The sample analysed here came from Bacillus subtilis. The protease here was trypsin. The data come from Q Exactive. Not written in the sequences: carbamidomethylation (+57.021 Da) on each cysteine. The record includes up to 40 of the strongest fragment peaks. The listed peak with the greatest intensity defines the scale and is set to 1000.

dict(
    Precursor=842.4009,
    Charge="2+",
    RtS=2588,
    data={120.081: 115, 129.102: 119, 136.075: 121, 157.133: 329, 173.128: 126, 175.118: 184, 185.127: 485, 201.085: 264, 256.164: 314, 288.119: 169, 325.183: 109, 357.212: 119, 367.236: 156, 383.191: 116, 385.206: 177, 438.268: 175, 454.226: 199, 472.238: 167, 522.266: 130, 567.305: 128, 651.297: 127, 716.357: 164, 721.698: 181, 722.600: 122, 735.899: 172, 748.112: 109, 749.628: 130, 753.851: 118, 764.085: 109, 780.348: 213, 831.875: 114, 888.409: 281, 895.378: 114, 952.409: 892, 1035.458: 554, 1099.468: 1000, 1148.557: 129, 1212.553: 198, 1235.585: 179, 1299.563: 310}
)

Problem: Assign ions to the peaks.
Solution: y1 at 175.118 | y4 at 522.266 | y6 at 780.348 | y7 at 895.378 | y8 at 952.409 | y9 at 1099.468 | y10 at 1212.553 | b2 at 185.127 | b3 at 256.164 | b4 at 385.206 | b5 at 472.238 | y6-CH4SO at 716.357 | y10-CH4SO at 1148.557 | y11-CH4SO at 1235.585 | b5-H2O at 454.226 | b6-H2O at 567.305 | a2 at 157.133 | a4 at 357.212 | AE internal at 201.085 | AES internal at 288.119 | F immonium at 120.081

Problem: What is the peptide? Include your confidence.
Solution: ALAESIFGDEESM[Oxidation]IR
Conf.: 99%

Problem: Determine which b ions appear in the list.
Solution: b2, b3, b4 and b5.

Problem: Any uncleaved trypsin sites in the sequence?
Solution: The peptide contains none.

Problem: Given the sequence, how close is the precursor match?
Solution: Expected m/z 842.3984; deviation +3.0 ppm.

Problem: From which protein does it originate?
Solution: Negative regulator of genetic competence ClpC/MecB (clpC, P37571), residues 557 to 571.